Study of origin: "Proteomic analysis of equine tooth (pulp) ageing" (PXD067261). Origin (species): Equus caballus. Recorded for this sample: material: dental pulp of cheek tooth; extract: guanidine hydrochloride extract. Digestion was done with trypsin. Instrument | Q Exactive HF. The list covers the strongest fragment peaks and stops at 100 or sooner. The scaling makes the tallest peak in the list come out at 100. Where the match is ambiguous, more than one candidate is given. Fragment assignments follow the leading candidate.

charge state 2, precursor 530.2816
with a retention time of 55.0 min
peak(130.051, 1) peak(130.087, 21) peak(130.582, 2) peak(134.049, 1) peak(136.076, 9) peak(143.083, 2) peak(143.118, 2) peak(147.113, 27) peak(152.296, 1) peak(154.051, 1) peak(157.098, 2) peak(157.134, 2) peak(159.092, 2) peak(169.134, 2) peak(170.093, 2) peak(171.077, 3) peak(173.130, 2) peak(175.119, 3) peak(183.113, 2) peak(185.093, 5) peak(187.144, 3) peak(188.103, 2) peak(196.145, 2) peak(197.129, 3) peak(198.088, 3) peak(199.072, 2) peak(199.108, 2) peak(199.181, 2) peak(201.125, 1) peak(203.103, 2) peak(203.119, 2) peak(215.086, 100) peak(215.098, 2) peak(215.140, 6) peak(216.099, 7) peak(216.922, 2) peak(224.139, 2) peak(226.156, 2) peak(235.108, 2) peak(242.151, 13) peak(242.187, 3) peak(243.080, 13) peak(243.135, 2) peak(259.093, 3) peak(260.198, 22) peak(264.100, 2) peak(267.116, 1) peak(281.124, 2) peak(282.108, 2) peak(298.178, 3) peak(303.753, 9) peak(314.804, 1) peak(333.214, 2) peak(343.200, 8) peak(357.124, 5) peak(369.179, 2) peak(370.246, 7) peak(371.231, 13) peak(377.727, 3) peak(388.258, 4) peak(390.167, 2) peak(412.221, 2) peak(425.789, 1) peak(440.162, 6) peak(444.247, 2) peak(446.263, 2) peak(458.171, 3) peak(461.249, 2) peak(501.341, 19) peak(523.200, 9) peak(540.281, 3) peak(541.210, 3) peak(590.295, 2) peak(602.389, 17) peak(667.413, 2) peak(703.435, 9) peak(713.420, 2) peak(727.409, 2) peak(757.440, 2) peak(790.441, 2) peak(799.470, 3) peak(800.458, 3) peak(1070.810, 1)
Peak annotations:
| m/z | ion |
|---|---|
| 215.09 | a2 |
| 147.11 | y1 |
| 260.20 | y2 |
| 130.09 | y1-NH3 |
| 501.34 | y4 |
| 602.39 | y5 |
| 243.08 | b2 |
| 371.23 | y3-NH3 |
| 242.15 | internal-LQ |
| 703.44 | y6 |
| 343.20 | internal-TLQ |
| 216.10 | internal-NT |
| 370.25 | y3-H2O |
| 215.14 | internal-TL |
| 440.16 | b4-H2O |
| 185.09 | internal-TT-H2O |
| 357.12 | b3 |
| 388.26 | y3 |
| 800.46 | y7-NH3 |
| 197.13 | internal-TL-H2O |
| 198.09 | internal-NT-H2O |
| 242.19 | y2-H2O |
| 541.21 | b5-H2O |
| 799.47 | y7-H2O |
| 187.14 | internal-TL-CO |
| 458.17 | b4 |
| 444.25 | internal-TTLQ |
| 203.10 | internal-TT |
| 188.10 | internal-NT-CO |
Sequences that fit: {"C[Pyro-carbamidomethyl]VNTTLQIK": "moderate"}
Neutral mass: 1058.549 Da